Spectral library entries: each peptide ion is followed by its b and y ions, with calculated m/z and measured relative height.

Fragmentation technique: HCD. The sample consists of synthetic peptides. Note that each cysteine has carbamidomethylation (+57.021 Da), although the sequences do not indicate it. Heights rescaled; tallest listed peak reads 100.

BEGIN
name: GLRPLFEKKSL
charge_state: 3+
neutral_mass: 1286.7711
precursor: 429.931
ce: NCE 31
132.10 [19] <y1>
164.11 [6] <b3^2>
171.11 [13] <b2>
212.64 [2] <b4^2>
219.13 [7] <y2>
238.17 [4] <y4^2>
269.18 [3] <b5^2>
302.69 [3] <y5^2>
327.21 [49] <b3>
342.71 [3] <b6^2>
347.23 [27] <y3>
376.22 [13] <y6^2>
407.23 [2] <b7^2>
424.27 [21] <b4>
471.28 [2] <b8^2>
475.32 [30] <y4>
481.29 [4] <y8^2>
535.33 [32] <b9^2>
537.35 [100] <b5>
559.34 [20] <y9^2>
578.85 [22] <b10^2>
604.37 [24] <y5>
684.42 [24] <b6>
751.43 [10] <y6>
813.46 [23] <b7>
941.56 [22] <b8>
END

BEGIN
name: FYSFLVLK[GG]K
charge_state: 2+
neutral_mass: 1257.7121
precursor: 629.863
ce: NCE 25
147.11 [10] <y1>
311.14 [35] <b2>
389.25 [13] <y2>
398.17 [15] <b3>
431.28 [2] <y6^2>
474.80 [6] <y7^2>
502.33 [26] <y3>
545.24 [2] <b4>
556.33 [7] <y8^2>
601.40 [35] <y4>
658.32 [6] <b5>
714.49 [32] <y5>
757.39 [5] <b6>
861.56 [27] <y6>
948.59 [100] <y7>
1111.65 [8] <y8>
1112.61 [7] <b8>
END

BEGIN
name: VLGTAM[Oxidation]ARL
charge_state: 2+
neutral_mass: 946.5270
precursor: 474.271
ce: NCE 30
132.10 [11] <y1>
213.16 [26] <b2>
270.18 [6] <b3>
289.16 [1] <y5^2>
339.68 [2] <y6^2>
359.24 [2] <y3>
368.19 [3] <y7^2>
371.23 [1] <b4>
424.74 [9] <y8^2>
442.27 [2] <b5>
506.28 [5] <y4>
577.31 [11] <y5>
678.36 [8] <y6>
735.38 [100] <y7>
848.47 [11] <y8>
END